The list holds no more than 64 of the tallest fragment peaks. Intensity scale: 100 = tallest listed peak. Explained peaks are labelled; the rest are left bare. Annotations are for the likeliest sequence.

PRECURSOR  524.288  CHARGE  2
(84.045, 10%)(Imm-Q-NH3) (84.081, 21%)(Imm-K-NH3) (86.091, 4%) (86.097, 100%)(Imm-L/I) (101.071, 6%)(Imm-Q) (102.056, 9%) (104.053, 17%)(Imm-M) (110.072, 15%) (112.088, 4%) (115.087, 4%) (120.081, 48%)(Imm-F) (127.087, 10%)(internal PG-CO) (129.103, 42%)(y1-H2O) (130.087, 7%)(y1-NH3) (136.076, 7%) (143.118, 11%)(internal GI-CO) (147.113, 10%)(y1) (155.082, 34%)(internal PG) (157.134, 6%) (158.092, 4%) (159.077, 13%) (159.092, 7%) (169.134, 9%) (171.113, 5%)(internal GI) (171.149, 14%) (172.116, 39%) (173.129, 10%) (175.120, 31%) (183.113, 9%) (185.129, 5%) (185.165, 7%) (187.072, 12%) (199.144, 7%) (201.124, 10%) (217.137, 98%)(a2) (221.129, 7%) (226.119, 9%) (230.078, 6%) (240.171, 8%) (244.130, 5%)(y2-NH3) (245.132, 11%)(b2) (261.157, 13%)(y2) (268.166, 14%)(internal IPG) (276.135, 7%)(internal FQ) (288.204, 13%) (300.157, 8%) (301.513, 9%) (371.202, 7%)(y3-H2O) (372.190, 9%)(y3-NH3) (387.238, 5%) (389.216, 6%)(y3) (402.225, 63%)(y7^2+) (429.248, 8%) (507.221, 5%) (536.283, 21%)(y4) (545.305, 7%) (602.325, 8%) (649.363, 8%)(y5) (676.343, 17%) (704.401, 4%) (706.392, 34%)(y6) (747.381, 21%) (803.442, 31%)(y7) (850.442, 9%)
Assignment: MIPGIFQNK (prob. 0.99)
PTMs: none
Chemical formula: C48H78N12O12S
Monoisotopic mass: 1046.5583 Da
Explained intensity: 63%
Bond coverage: 7 of 8
Source protein: NarK/NasA family nitrate transporter (OGH68_13485, A0ABY6I9F9)
Species: Streptomyces peucetius

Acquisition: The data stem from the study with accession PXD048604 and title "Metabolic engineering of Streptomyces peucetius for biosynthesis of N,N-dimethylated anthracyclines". Origin (species): Streptomyces peucetius subsp. caesius. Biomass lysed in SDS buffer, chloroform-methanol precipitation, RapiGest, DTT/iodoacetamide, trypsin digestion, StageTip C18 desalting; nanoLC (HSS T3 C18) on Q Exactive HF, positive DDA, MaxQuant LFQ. The digest was prepared with trypsin. Acquisition details: instrument Q Exactive HF, fragmentation HCD.